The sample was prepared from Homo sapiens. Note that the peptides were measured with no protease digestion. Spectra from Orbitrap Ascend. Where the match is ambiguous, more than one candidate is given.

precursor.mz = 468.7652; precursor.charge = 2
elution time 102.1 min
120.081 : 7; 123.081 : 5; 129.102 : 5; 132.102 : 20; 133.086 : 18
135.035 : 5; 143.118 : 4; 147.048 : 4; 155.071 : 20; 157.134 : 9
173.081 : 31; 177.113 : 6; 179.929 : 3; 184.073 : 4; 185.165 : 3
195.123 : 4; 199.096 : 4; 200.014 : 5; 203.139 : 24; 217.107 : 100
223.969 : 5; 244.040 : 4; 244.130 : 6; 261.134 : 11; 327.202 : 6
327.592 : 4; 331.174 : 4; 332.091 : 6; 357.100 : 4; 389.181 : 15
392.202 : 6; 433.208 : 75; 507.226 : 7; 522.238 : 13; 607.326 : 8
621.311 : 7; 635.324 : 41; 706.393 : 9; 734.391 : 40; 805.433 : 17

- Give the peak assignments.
  imm F at 120.081; y1 at 132.102; y2 at 203.139; b2 at 244.130; internal-FMI at 392.202; internal-DFMI at 507.226; b4 at 522.238; a5 at 607.326; b5 at 635.324; a6 at 706.393; b6 at 734.391; b7 at 805.433

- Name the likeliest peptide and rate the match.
  KDFMIVAL (99%)

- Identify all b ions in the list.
  b2, b4, b5, b6 and b7.

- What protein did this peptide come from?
  Transportin-1 (TNPO1, Q92973), residues 646 to 653 (shared; other genes: 1).